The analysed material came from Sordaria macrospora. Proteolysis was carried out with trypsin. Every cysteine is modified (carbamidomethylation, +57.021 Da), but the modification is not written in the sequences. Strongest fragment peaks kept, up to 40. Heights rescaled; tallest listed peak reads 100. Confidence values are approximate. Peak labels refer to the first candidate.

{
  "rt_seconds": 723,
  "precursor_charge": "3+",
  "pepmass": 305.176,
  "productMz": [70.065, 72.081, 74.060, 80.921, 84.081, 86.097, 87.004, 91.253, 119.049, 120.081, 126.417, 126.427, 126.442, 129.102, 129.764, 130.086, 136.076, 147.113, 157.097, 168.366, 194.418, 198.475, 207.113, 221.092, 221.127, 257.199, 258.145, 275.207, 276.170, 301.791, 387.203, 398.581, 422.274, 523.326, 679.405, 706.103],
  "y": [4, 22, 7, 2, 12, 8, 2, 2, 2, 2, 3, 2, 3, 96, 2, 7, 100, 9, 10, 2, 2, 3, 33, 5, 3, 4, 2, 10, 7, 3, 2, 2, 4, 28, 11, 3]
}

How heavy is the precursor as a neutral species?
912.506 Da, which is the difference m/z − 1.00728 multiplied by 3.

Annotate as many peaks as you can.
147.113 (y(1)), 74.060 (y(1)++), 275.207 (y(2)), 422.274 (y(3)), 523.326 (y(4)), 679.405 (y(6)), 129.102 (y(1)-H2O), 130.086 (y(1)-NH3), 257.199 (y(2)-H2O), 207.113 (a(2)), 157.097 (internal GV), 221.092 (internal YG), 258.145 (internal GVT), 276.170 (internal FK), 72.081 (immonium V), 84.081 (immonium K-NH3), 120.081 (immonium F), 136.076 (immonium Y)

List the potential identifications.
AYGVTFKK (prob. 0.98)